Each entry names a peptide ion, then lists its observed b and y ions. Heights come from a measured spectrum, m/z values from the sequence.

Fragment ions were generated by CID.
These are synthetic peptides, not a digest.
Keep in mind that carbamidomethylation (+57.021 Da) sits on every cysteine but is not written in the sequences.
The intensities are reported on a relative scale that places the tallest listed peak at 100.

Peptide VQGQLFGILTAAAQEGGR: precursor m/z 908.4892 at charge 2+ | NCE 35
285.156 1 b3
289.162 5 y3
413.214 4 b4
418.204 10 y4
487.257 1 y10^2+
526.298 8 b5
546.263 22 y5
572.309 1 y12^2+
617.300 49 y6
673.367 19 b6
688.337 65 y7
702.386 2 y14^2+
730.388 5 b7
759.374 50 y8
766.415 2 y15^2+
794.926 9 y16^2+
843.472 36 b8
858.955 4 y17^2+
860.422 77 y9
956.556 28 b9
973.506 100 y10
1057.604 12 b10
1086.590 15 y11
1128.641 23 b11
1143.612 80 y12
1199.678 17 b12
1270.715 11 b13
1290.680 48 y13
1398.774 7 b14
1403.764 15 y14
1527.817 5 b15
1531.823 1 y15
1584.838 2 b16
1588.844 8 y16
1641.859 2 b17

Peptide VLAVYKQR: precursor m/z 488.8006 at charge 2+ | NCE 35
175.119 3 y1
213.160 26 b2
284.197 27 b3
297.672 4 y4^2+
303.178 12 y2
347.206 7 y5^2+
382.724 100 y6^2+
383.265 100 b4
431.272 18 y3
439.266 33 y7^2+
546.329 4 b5
594.336 59 y4
674.424 2 b6
693.404 29 y5
764.441 69 y6
802.482 3 b7
877.525 2 y7

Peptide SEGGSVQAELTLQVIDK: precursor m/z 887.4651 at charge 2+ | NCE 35
262.140 10 y2
274.103 3 b3
331.125 5 b4
375.224 31 y3
418.157 7 b5
465.287 3 y8^2+
474.292 42 y4
517.225 13 b6
565.327 10 y10^2+
602.351 37 y5
629.356 12 y11^2+
645.284 26 b7
715.435 37 y6
716.321 29 b8
722.406 51 y13^2+
750.917 6 y14^2+
779.428 65 y15^2+
816.483 95 y7
843.949 45 y16^2+
845.364 21 b9
929.567 41 y8
958.448 32 b10
1058.609 62 y9
1059.495 37 b11
1129.646 92 y10
1172.579 16 b12
1257.705 100 y11
1300.638 36 b13
1356.773 33 y12
1443.805 11 y13
1500.827 4 y14
1512.790 15 b15
1557.848 2 y15
1627.817 25 b16

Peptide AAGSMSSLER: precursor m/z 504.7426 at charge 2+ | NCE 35
143.081 1 b2
175.119 9 y1
200.103 6 b3
287.135 20 b4
296.158 1 y5^2+
304.162 16 y2
361.679 4 y6^2+
417.246 17 y3
418.175 31 b5
433.705 44 y8^2+
469.224 28 y9^2+
591.310 100 y5
592.240 32 b7
705.324 7 b8
722.350 64 y6
809.382 18 y7
834.366 6 b9
866.404 99 y8
937.441 1 y9

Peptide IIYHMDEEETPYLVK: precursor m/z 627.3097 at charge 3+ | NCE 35
180.136 1 y3^2+
227.175 11 b2
246.181 4 y2
264.152 1 b4^2+
310.194 15 y5^2+
359.265 4 y3
360.718 13 y6^2+
387.186 3 b6^2+
390.239 1 b3
425.239 3 y7^2+
451.707 10 b7^2+
489.761 3 y8^2+
516.229 41 b8^2+
522.329 6 y4
527.298 2 b4
554.282 2 y9^2+
580.750 66 b9^2+
611.796 2 y10^2+
619.381 79 y5
631.274 1 b10^2+
658.338 3 b5
677.316 2 y11^2+
679.800 1 b11^2+
720.429 53 y6
745.845 2 y12^2+
761.332 5 b12^2+
773.365 9 b6
827.377 100 y13^2+
849.472 31 y7
883.919 11 y14^2+
902.408 21 b7
978.514 5 y8
1031.450 19 b8
1107.557 1 y9
1160.493 10 b9
1222.584 1 y10
1261.541 5 b10
1353.624 1 y11
1358.593 1 b11
1521.657 1 b12
1634.741 1 b13

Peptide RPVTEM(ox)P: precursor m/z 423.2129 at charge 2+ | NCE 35
254.161 9 b2
263.106 10 y2
353.230 14 b3
365.681 38 b6^2+
454.277 4 b4
493.196 8 y4
583.320 21 b5
592.265 4 y5
689.317 1 y6
730.355 100 b6

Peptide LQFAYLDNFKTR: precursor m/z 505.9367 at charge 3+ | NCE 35
175.119 1 y1
242.150 10 b2
276.167 1 y2
276.169 1 y4^2+
333.190 1 y5^2+
389.218 2 b3
390.704 1 y6^2+
404.262 1 y3
447.246 1 y7^2+
460.255 1 b4
528.777 6 y8^2+
551.330 1 y4
564.296 7 y9^2+
620.822 1 b10^2+
623.319 1 b5
637.830 100 y10^2+
665.373 1 y5
701.859 2 y11^2+
736.403 1 b6
780.400 1 y6
851.430 1 b7
893.484 1 y7
965.473 1 b8
1056.547 1 y8
1112.541 1 b9
1127.584 1 y9

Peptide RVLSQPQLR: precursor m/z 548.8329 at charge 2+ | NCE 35
175.119 29 y1
256.177 4 b2
257.161 1 y4^2+
288.203 4 y2
321.190 1 y5^2+
341.206 7 b6^2+
364.706 1 y6^2+
369.261 11 b3
405.235 5 b7^2+
416.262 3 y3
421.248 2 y7^2+
456.293 13 b4
461.777 8 b8^2+
470.782 2 y8^2+
513.314 35 y4
584.352 100 b5
641.373 8 y5
681.404 10 b6
728.405 20 y6
809.463 37 b7
841.489 40 y7
922.547 42 b8
940.557 48 y8

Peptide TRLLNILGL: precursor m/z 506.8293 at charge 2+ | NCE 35
189.123 39 y2
258.156 3 b2
302.207 25 y3
356.229 12 b6^2+
371.240 4 b3
412.771 45 b7^2+
415.292 12 y4
441.282 57 b8^2+
484.324 26 b4
529.334 12 y5
598.367 14 b5
642.419 2 y6
711.451 53 b6
755.503 5 y7
824.535 100 b7
881.557 26 b8

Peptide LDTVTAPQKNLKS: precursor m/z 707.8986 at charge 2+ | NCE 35
229.118 3 b2
234.145 6 y2
330.166 12 b3
347.229 2 y3
359.216 1 y6^2+
407.743 4 y7^2+
429.234 3 b4
443.261 2 y8^2+
461.272 6 y4
477.766 1 b9^2+
530.282 5 b5
534.788 5 b10^2+
543.319 6 y10^2+
589.367 7 y5
591.330 10 b11^2+
593.843 82 y11^2+
601.319 13 b6
651.357 8 y12^2+
655.377 26 b12^2+
717.425 1 y6
814.478 100 y7
826.430 2 b8
885.515 35 y8
954.525 7 b9
986.563 51 y9
1068.568 15 b10
1085.631 4 y10
1181.652 92 b11
1186.679 2 y11
1301.706 1 y12
1309.747 1 b12

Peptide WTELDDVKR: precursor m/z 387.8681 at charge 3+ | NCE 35
152.111 1 y2^2+
175.119 7 y1
201.645 93 y3^2+
259.158 26 y4^2+
288.134 15 b2
303.214 11 y2
316.672 7 y5^2+
373.214 68 y6^2+
402.282 2 y3
417.177 1 b3
437.735 94 y7^2+
488.259 100 y8^2+
494.243 4 b8^2+
517.309 3 y4
530.261 1 b4
632.336 2 y5
645.288 3 b5
745.420 3 y6
760.315 6 b6

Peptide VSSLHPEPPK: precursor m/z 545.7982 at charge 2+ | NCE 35
187.108 3 b2
244.166 11 y2
274.140 2 b3
284.160 1 y5^2+
311.171 1 b6^2+
341.218 100 y3
352.690 6 y6^2+
375.693 4 b7^2+
387.224 3 b4
409.232 5 y7^2+
424.219 11 b8^2+
452.748 34 y8^2+
470.261 4 y4
472.745 5 b9^2+
496.264 58 y9^2+
524.283 66 b5
567.314 73 y5
621.336 2 b6
704.373 34 y6
750.378 98 b7
817.457 7 y7
847.431 14 b8
904.489 16 y8
944.484 3 b9
991.521 5 y9